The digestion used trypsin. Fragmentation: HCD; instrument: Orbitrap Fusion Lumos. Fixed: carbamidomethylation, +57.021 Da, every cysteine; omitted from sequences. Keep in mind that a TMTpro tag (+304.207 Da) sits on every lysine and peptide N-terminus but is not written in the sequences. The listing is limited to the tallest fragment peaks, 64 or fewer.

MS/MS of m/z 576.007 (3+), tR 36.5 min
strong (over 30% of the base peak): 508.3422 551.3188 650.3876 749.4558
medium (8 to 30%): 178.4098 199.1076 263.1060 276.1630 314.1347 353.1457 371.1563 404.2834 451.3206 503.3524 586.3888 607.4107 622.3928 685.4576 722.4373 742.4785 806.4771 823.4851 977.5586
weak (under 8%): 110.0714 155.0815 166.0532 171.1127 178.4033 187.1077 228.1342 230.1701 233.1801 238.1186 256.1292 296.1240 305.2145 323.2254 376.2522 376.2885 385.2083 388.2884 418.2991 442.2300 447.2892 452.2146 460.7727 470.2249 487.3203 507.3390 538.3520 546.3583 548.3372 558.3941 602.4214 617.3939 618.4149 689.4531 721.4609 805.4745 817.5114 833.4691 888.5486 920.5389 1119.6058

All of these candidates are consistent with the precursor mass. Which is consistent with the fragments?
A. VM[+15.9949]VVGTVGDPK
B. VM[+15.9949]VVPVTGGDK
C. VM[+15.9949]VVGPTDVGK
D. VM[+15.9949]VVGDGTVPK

C, namely VM[+15.9949]VVGPTDVGK. For the b and y ions, the match counts are 9 for A, 6 for B, 14 for C and 9 for D.

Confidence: very high
Labelled peaks:
| m/z | ion |
|---|---|
| 451.3206 | y1 |
| 508.3422 | y2 |
| 607.4107 | y3 |
| 722.4373 | y4 |
| 823.4851 | y5 |
| 920.5389 | y6 |
| 460.7727 | y6++ |
| 977.5586 | y7 |
| 404.2834 | b1 |
| 551.3188 | b2 |
| 650.3876 | b3 |
| 749.4558 | b4 |
| 806.4771 | b5 |
| 1119.6058 | b8 |
| 805.4745 | y5-H2O |
| 487.3203 | b2-CH4SO |
| 586.3888 | b3-CH4SO |
| 685.4576 | b4-CH4SO |
| 742.4785 | b5-CH4SO |
| 376.2885 | a1 |
| 622.3928 | a3 |
| 721.4609 | a4 |
| 155.0815 | int. GP |
| 171.1127 | int. PT-CO |
| 199.1076 | int. PT |
| 238.1186 | int. GPT-H2O |
| 256.1292 | int. GPT |
| 296.1240 | int. PTD-H2O |
| 314.1347 | int. PTD |
| 371.1563 | int. GPTD |
| 470.2249 | int. PTDVG |
| 305.2145 | cleaved tag |